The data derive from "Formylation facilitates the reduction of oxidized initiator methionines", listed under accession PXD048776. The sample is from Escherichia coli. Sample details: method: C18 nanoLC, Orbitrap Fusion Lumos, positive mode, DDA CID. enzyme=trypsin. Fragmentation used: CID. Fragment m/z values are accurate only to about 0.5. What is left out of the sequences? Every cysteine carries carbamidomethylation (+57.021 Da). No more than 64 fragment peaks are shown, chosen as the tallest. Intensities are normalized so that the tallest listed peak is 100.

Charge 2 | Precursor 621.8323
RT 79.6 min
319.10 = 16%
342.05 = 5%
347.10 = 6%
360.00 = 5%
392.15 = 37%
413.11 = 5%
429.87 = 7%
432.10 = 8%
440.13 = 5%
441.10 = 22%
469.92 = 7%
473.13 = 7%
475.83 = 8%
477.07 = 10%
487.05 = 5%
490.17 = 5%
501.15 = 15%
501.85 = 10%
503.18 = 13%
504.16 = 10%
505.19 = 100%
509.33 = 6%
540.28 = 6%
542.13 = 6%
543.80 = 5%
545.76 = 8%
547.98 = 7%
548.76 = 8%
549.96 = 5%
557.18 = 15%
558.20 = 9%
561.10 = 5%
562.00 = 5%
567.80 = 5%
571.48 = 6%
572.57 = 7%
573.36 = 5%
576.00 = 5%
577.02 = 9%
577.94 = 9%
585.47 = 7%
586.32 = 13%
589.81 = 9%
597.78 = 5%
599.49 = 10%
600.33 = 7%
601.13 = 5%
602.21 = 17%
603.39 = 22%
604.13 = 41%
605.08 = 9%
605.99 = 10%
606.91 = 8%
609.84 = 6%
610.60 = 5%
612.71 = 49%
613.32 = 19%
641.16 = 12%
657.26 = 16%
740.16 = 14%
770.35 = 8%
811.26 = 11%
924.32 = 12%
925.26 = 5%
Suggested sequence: (pyro)-QISDDVVALTAK (0.95)
PTMs: cyclisation to pyroglutamate on the N-terminus; Elemental formula: C54H91N13O20; Error: -0.2 ppm; Intensity explained: 22%; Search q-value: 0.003; Organism: Escherichia coli; Measured neutral mass: 1241.650 Da; Order not shown by the fragments: Q1-D5, T10-K12
Assignments: {"y3": 319.10, "y4": 432.10, "y5": 503.18, "y6": 602.21, "b5": 542.13, "b6": 641.16, "b7": 740.16, "b8": 811.26, "b9": 924.32, "parent-H2O++": 612.71, "b9 isotope": 925.26}